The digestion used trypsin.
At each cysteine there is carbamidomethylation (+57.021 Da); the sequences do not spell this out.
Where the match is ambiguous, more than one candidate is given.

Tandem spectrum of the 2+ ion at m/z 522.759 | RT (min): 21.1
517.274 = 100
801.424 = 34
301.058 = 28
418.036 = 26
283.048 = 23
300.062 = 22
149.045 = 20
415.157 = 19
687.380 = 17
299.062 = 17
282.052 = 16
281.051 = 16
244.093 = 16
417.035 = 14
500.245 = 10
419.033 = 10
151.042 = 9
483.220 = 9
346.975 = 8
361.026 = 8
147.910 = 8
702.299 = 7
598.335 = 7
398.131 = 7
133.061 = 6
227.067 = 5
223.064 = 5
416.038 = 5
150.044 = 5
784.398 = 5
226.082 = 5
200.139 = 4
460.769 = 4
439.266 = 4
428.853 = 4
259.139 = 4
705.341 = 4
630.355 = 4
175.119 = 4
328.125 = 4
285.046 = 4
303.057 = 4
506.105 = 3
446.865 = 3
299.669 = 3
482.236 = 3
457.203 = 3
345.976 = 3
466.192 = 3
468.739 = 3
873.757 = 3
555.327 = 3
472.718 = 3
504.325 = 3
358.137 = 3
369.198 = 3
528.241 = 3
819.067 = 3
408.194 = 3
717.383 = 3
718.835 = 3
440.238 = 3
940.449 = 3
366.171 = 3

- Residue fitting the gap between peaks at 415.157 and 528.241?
  Here the gap is 113.084, a match for leucine or isoleucine (L/I) with its residue mass of 113.084.

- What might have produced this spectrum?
  DQNGIPSGTR
Chance of being right: 99%

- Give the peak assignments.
  y(1) 175.119
b(2)-H2O 226.082
b(2)-NH3 227.067
b(2) 244.093
y(5)^2 259.139
b(3) 358.137
b(4)-NH3 398.131
b(4) 415.157
y(5)-NH3 500.245
y(5) 517.274
b(5) 528.241
y(6) 630.355
y(7) 687.380
y(8)-NH3 784.398
y(8) 801.424

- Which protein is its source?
  Deoxycytidylate deaminase (cbdbA365, A0A916KLV2), residues 61 to 70.

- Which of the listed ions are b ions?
  b2, b3, b4 and b5.

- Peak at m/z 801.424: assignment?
  The peak at m/z 801.424 is y(8): the last 8 residues (NGIPSGTR), charge 1+.